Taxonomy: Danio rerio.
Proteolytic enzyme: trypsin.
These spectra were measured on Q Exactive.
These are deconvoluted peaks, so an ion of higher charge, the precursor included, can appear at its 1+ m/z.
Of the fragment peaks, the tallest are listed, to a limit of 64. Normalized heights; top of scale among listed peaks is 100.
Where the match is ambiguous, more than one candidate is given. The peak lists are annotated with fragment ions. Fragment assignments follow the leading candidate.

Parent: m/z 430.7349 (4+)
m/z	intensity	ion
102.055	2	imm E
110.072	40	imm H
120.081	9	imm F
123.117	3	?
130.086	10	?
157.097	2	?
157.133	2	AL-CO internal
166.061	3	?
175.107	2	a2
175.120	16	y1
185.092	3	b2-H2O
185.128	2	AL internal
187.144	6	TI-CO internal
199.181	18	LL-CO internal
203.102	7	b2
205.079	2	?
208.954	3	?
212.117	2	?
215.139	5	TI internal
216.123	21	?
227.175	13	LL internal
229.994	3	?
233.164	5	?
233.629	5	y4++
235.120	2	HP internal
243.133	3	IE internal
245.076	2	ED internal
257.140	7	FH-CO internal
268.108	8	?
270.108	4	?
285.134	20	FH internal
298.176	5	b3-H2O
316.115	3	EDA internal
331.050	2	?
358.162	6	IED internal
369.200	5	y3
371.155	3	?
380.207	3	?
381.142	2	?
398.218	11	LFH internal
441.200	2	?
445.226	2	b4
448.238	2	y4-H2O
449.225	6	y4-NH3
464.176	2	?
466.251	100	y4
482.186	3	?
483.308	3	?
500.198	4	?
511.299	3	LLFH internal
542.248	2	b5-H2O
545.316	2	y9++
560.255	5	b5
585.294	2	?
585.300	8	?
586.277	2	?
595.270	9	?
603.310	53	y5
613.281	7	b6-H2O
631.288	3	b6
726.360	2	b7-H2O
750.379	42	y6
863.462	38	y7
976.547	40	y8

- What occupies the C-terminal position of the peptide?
  R, that is, arginine.

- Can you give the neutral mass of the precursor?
  1718.910 Da. Working: subtract the proton mass 1.00728 from the m/z, then multiply by 4.

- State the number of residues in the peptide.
  It has 15 residues.

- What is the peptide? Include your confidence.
  TTIEDALLLFHPGHR - firm, 99%

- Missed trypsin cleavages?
  None.

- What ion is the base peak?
  Ion: y4. m/z: 466.251. Corresponds to the last 4 residues (PGHR), charge 1+.

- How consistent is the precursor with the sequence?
  Calculation gives m/z 430.7349, hence an error of +0.1 ppm.

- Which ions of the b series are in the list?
  b2, b4, b5 and b6.